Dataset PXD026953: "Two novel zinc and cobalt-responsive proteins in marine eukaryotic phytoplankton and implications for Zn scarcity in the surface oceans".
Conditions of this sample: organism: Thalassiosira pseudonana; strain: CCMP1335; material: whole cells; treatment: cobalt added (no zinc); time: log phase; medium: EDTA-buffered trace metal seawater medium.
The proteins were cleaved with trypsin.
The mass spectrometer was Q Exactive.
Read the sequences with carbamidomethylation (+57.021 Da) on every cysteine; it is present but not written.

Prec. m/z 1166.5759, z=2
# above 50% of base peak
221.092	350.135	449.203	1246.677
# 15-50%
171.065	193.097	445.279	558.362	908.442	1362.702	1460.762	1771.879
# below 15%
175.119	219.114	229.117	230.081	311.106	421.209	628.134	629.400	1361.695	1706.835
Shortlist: {"GYEVIYM[Oxidation]VDPIDEYAIGQLK": "90%"}
Modifications: oxidation on M7
Backbone bonds with an ion: 9 of 19
From protein: HSP90 family member (HSP90_1, B8C637)
Location: 491-510
Order taken from the database: G1-Y2, I5-M7, P10-Y14, G17-K20
Annotated peaks: 445.279: y4, 558.362: y5, 629.400: y6, 1246.677: y11, 1361.695: y12, 1460.762: y13, 221.092: b2, 350.135: b3, 449.203: b4, 193.097: a2, 421.209: a4, 229.117: int EV, 311.106: int YM[Oxidation]